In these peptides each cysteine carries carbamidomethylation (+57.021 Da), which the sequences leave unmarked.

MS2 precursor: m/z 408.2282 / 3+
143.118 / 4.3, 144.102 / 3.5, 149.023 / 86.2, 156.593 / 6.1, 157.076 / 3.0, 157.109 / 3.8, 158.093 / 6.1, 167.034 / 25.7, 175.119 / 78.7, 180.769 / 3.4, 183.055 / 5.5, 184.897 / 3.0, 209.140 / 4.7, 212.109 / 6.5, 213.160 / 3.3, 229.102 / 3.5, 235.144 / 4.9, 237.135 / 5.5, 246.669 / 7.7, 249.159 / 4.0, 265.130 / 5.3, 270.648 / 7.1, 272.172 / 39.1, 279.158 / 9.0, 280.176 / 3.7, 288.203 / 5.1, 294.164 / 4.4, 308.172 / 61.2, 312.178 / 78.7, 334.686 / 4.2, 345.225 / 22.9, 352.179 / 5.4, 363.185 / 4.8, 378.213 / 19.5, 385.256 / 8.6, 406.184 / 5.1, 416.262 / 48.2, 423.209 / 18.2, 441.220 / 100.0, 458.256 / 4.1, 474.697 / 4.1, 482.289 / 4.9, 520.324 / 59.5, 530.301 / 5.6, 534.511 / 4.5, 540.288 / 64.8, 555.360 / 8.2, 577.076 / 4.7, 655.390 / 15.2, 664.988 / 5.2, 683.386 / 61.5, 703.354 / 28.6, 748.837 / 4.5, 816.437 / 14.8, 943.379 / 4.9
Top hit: (+42.01)-KHVLYVEHR (0.98)
PTMs: acetylation on the N-terminus
Error: +0.8 ppm
Explained intensity: 63%
Backbone bonds with an ion: 7 of 8
Protein match: Ribosome quality control complex subunit TCF25 (TCF25, Q9BQ70)
Location: 175-183
Annotation: y1+ (175.119); y2+ (312.178); y2++ (156.593); y3+ (441.220); y4+ (540.288); y4++ (270.648); y5+ (703.354); y5++ (352.179); y6+ (816.437); y7++ (458.256); b2+ (308.172); b4+ (520.324); b5+ (683.386); y1-H2O+ (157.109); y1-NH3+ (158.093); y3-H2O+ (423.209); y3-H2O++ (212.109); a1+ (143.118); a2+ (280.176); a5+ (655.390); internal HV-CO (209.140); internal VL (213.160); internal HV (237.135)

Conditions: Source species: Homo sapiens. Sample conditions: run type: fraction series; strain: Jurkat; material: cell lysate; extract: ubiquitinated peptides (COFRADIC enrichment); method: Q Exactive. Digestion enzyme: trypsin. Precursor fragmentation: HCD.